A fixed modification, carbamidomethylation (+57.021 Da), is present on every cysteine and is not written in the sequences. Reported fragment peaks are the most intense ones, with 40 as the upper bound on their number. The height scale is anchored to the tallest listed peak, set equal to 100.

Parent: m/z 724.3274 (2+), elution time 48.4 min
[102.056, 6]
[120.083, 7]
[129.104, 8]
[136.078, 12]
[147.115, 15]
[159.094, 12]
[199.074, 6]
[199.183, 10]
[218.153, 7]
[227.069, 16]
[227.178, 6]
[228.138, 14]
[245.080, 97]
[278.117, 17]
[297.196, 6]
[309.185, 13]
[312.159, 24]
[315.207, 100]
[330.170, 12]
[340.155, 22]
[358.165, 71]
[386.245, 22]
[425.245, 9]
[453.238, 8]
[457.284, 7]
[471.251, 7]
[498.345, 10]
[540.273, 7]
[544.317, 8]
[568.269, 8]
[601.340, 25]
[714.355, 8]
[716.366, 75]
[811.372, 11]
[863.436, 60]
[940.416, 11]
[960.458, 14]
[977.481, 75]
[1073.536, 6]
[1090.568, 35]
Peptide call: YNMVEFQEEMK - 90%
Modifications: none
Share of listed intensity explained: 9%
Precursor neutral mass: 1446.640 Da
Residues whose order the peaks leave open: Y1-N2, M3-V4, F6-M10
Fragment ions:
* 102.056 = Imm-E
* 120.083 = Imm-F
* 136.078 = Imm-Y
* 147.115 = y1
* 278.117 = b2
* 811.372 = y6
* 940.416 = y7

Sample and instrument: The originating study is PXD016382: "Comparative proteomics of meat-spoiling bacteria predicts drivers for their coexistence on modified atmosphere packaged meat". Experimental condition: material: bacterial cells; medium: meat simulation medium; time: exponential growth phase. The proteins were cleaved with trypsin. These are HCD spectra acquired on Q Exactive HF-X.